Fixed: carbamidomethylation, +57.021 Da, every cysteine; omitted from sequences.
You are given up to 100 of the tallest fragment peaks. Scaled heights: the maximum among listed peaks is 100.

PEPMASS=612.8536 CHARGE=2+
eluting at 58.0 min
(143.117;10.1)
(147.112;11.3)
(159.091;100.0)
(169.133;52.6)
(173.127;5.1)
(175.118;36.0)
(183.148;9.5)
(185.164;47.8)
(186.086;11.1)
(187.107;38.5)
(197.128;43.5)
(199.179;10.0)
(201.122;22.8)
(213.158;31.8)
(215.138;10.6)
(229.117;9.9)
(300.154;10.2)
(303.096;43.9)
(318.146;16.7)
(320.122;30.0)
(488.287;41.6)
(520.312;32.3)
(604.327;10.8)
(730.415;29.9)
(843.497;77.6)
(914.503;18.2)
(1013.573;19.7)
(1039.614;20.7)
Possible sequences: {"ANPVLLEPIMK": "firm"}
Molecular formula: C56H97N13O15S
Precursor error: -1.7 ppm
Intensity explained: 28%
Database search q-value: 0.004
Order not fixed by the main ion series: A1-N2, P3-V4, L6-E7, P8-M10
Assignments: y_1 147.11, b_2 186.09, y_4 488.29, y_9^2 520.31, y_6 730.42, y_7 843.50, y_9 1039.61

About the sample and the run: Proteins were cut into peptides with trypsin. Measurements were performed with Q Exactive HF as the instrument.